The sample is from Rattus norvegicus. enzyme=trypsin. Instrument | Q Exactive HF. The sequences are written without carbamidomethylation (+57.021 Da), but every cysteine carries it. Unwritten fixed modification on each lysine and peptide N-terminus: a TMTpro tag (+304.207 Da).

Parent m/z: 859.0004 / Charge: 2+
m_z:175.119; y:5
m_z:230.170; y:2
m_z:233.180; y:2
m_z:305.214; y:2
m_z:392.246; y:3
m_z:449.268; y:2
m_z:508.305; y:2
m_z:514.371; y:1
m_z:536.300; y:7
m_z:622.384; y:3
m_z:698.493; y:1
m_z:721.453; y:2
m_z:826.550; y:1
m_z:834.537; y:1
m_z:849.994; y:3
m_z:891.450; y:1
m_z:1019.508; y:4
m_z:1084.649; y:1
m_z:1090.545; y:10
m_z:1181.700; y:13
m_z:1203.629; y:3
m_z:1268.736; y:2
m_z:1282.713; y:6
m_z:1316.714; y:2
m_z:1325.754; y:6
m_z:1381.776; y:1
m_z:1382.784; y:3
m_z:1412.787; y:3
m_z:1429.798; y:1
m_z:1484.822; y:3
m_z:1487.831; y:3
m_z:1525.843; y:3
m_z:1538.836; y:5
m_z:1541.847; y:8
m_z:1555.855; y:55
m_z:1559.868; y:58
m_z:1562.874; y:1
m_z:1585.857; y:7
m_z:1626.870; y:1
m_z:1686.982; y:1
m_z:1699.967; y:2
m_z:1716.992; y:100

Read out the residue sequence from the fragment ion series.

Given a precursor m/z of 859.0004 and a charge of 2+, the neutral mass equals 1715.986 Da.

We read the y series from the C-terminus, starting from water plus a proton (19.018):
y1 175.119: +156.101 = R
y 514.371: +339.252 = an open gap
y 698.493: +184.122 = a gap (could be A + L/I, in either order)
y 826.550: +128.057 = Q
y 1084.649: +258.099 = perhaps E + E
y 1181.700: +97.051 = P
y 1268.736: +87.036 = S
y 1325.754: +57.018 = G
Gap between the last y ion and the whole peptide (MH+): 391.24 = S with the terminal +304.21

b ions: N-terminus first, starting mass one proton (1.007):
b1 392.246: +391.239 = S with the terminal +304.21
b2 449.268: +57.022 = G
b3 536.300: +87.032 = S
b 891.450: +355.150 = an open gap
b 1019.508: +128.058 = Q
b 1090.545: +71.037 = A
b 1203.629: +113.084 = L/I
b 1316.714: +113.085 = L/I
b 1429.798: +113.084 = L/I
The gap from the last b ion to the whole peptide (MH+, less water) is 269.18, which corresponds to a gap (could be L/I + R, in either order)

Across the two ladders, b 1429.798 to the complement of y 175.119: 113.08 = L/I

What the steps support is SGSP{258.099}QALLLLR; they leave the rest open. L is written for L/I.

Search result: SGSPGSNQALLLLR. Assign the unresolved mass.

The gap of 258.099 is GSN, calculated 258.096.
Whole peptide: calculated 1715.985 Da, measured 1715.986.

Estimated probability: 0.99
Annotated peaks:
ion	m/z
y1	175.119
cleaved tag	305.214
b1	392.246
b2	449.268
a3	508.305
y4	514.371
b3	536.300
y6	698.493
y7	826.550
parent-H2O++	849.994
b7	891.450
b8	1019.508
y10	1084.649
b9	1090.545
y11	1181.700
b10	1203.629
y12	1268.736
b11	1316.714
y13	1325.754
b12	1429.798
b13-NH3	1525.843
parent	1716.992